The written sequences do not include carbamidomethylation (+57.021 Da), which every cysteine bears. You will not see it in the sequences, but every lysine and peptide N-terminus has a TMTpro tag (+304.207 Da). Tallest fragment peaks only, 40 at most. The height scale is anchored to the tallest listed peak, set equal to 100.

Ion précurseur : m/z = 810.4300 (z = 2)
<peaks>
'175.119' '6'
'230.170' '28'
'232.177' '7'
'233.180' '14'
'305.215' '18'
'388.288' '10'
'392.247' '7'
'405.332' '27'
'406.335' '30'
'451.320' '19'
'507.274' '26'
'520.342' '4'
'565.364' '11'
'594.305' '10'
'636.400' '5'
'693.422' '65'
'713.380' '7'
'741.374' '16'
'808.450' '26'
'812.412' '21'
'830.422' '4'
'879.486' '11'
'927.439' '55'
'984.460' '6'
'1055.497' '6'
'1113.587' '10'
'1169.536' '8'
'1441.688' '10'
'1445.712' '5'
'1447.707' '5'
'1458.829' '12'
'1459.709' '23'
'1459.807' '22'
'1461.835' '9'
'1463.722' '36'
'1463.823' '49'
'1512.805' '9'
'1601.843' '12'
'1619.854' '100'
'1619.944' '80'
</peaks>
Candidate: SDSFAN(deam)GANK (confidence 99%)
Formula: C57[13C]14H112N14[15N]4O24 | Precursor mass error: +0.4 ppm | Intensity explained: 52% | From protein: RNA helicase (DDX17, A0A9F2RA82) | Species: Python bivittatus | Neutral mass: 1618.845 Da | Order taken from the database: none
Fragment ions:
305.215  intact tag
392.247  b1
451.320  y1
507.274  b2
565.364  y2
594.305  b3
636.400  y3
693.422  y4
713.380  a4
741.374  b4
808.450  y5
812.412  b5
879.486  y6
927.439  b6
984.460  b7
1055.497  b8
1113.587  y8
1169.536  b9
1619.854  prec

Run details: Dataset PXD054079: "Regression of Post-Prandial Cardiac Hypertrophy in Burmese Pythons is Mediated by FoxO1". The sample was sourced from Python bivittatus. Sample details: material: heart ventricle tissue; mixed: pooled feeding timepoints (TMT multiplex). enzyme=trypsin. Note that the instrument was Q Exactive HF-X. Charge deconvolution was applied to those fragments whose charge was readable.